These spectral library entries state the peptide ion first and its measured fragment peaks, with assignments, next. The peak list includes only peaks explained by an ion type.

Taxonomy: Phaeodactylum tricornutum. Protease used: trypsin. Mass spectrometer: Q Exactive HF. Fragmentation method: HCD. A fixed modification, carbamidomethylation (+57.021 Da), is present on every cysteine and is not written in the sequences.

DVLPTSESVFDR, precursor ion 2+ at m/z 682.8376
120.081 (21.3) immonium F
171.113 (25.1) int(PT-CO)
175.119 (65.2) y1
183.149 (20.7) int(LP-CO)
187.108 (98.2) a2
199.108 (15.9) int(PT)
211.144 (14.9) int(LP)
215.103 (71.8) b2
217.081 (8.9) int(SE)
519.251 (14.7) y9++
623.314 (25.6) y5
752.353 (10.2) y6
839.389 (48.6) y7
940.435 (42.2) y8
1037.488 (100.0) y9
Est. probability: 99%

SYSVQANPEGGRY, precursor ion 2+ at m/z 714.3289
101.071 (20.9) immonium Q
136.076 (76.7) immonium Y
159.113 (20.3) int(SV-CO)
186.087 (15.9) int(AN)
187.108 (8.2) int(SV)
223.107 (90.4) a2
233.092 (11.1) b2-H2O
251.102 (47.2) b2
320.123 (65.4) b3-H2O
338.134 (20.9) b3
338.182 (100.0) y2
452.224 (25.7) y4
661.296 (16.1) y6-NH3
678.318 (71.3) y6
792.365 (33.1) y7
863.400 (44.7) y8
974.438 (12.2) y9-NH3
991.455 (40.1) y9
1090.521 (11.8) y10
1177.556 (19.9) y11
Est. probability: 99%

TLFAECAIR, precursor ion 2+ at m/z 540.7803
102.055 (7.4) immonium E
112.087 (4.2) immonium R-NH3
120.081 (100.0) immonium F
175.119 (32.4) y1
187.144 (90.6) a2
191.119 (4.9) int(FA-CO)
215.138 (29.1) b2
219.113 (5.8) int(FA)
519.268 (6.5) y4
648.311 (15.0) y5
866.415 (37.2) y7
Est. probability: 99%

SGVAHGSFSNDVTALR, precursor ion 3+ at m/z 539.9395
110.071 (13.8) immonium H
120.081 (39.6) immonium F
175.119 (54.7) y1
271.176 (6.4) y2-NH3
288.203 (8.0) y2
359.240 (24.3) y3
452.226 (13.8) b5
460.287 (100.0) y4
559.359 (27.5) y5
578.268 (7.7) b7-H2O
596.275 (6.6) b7
Est. probability: 99%

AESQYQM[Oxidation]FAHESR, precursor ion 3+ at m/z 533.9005
101.071 (15.6) immonium Q
102.055 (78.0) immonium E
110.072 (81.5) immonium H
120.081 (47.6) immonium F
136.076 (100.0) immonium Y
158.092 (15.3) y1-NH3
173.092 (89.6) a2
175.119 (88.3) y1
201.087 (54.4) b2
262.150 (40.8) y2
391.192 (31.9) y3
528.252 (58.1) y4
599.288 (35.2) y5
746.352 (42.0) y6
829.392 (37.8) y7-CH4SO
Est. probability: 99%